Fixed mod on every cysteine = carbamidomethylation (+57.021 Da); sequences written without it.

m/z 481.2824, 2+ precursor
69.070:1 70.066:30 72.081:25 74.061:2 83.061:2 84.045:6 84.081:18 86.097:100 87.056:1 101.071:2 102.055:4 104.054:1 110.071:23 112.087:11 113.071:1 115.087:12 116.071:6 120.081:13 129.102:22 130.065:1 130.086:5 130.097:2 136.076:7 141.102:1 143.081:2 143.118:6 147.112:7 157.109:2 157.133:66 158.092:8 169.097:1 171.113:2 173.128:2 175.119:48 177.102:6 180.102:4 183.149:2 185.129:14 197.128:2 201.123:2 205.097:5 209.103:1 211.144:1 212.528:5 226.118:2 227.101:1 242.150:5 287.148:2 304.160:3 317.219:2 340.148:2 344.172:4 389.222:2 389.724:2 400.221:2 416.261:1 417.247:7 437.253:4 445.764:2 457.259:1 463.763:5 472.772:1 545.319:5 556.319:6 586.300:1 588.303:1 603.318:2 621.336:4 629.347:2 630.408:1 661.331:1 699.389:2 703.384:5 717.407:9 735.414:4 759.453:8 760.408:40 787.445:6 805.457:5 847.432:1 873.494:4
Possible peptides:
1. ALGFRLER	0.99
Mods: none; Intensity explained: 61%; Backbone bonds with an ion: 7 of 7; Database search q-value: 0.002; From protein: ATP-dependent RNA helicase SUPV3L1/SUV3 (SAMN04488557_3139, A0A1I7NS09); Order not shown by the fragments: none
Peak annotations:
ion	m/z
y1	175.119
y2	304.160
y3	417.247
y7 2+	445.764
b2	185.129
b3	242.150
b4	389.222
b5	545.319
b7	787.445
y1-H2O	157.109
y1-NH3	158.092
y3-NH3	400.221
y4-NH3	556.319
y5-NH3	703.384
y6-NH3	760.408
y7-NH3	873.494
y7-NH3 2+	437.253
a2	157.133
a7	759.453
parent-NH3 2+	472.772
internal-LG-CO	143.118
internal-LG	171.113
internal-GF-CO	177.102
internal-GF	205.097
immonium E-H2O	84.045
immonium L/I	86.097
immonium E	102.055
immonium R-NH3	112.087
immonium F	120.081

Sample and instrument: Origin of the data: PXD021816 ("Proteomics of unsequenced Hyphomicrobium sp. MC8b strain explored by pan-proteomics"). The sample material stems from Hyphomicrobium sp. MC8b. Experimental condition: strain: MC8b; material: cells; medium: mineral minimal medium; time: exponential phase; genome: PRJEB40967. Digestion was done with trypsin. Which instrument? Q Exactive HF.